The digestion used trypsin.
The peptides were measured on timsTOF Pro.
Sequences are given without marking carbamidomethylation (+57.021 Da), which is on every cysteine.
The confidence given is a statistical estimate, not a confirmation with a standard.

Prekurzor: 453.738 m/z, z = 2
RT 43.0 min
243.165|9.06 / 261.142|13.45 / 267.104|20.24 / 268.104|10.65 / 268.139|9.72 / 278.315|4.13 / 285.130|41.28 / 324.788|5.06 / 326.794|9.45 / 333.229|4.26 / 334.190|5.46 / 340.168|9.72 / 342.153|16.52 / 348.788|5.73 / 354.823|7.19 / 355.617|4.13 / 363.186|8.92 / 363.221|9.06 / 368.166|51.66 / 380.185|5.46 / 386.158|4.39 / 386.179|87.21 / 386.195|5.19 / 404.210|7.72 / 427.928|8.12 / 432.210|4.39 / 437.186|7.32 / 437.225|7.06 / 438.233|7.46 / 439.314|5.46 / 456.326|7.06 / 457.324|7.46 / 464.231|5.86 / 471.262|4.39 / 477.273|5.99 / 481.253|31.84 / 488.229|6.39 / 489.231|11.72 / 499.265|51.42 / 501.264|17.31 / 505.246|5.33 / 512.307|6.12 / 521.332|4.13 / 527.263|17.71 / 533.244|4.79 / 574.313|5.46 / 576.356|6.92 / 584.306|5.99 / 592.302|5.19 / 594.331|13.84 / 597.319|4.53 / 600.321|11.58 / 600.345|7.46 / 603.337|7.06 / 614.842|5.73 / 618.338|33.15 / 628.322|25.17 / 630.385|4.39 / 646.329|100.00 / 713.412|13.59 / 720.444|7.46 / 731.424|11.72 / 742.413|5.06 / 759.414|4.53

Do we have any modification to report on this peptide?
No, none to report.

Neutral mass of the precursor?
905.461 Da, i.e. (m/z − 1.00728) × 2.

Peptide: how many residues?
The peptide has 7 residues.

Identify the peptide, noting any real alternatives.
* FHTLFLE (95%)

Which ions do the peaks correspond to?
| m/z | ion |
|---|---|
| 261.142 | y2 |
| 285.130 | b2 |
| 386.179 | b3 |
| 499.265 | b4 |
| 646.329 | b5 |
| 759.414 | b6 |
| 368.166 | b3-H2O |
| 481.253 | b4-H2O |
| 628.322 | b5-H2O |
| 618.338 | a5 |

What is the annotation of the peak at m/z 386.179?
m/z 386.179, ion b3, the first 3 residues (FHT), charge 1+.

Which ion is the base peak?
Assignment for m/z 646.329: b5, i.e. the first 5 residues (FHTLF), charge 1+.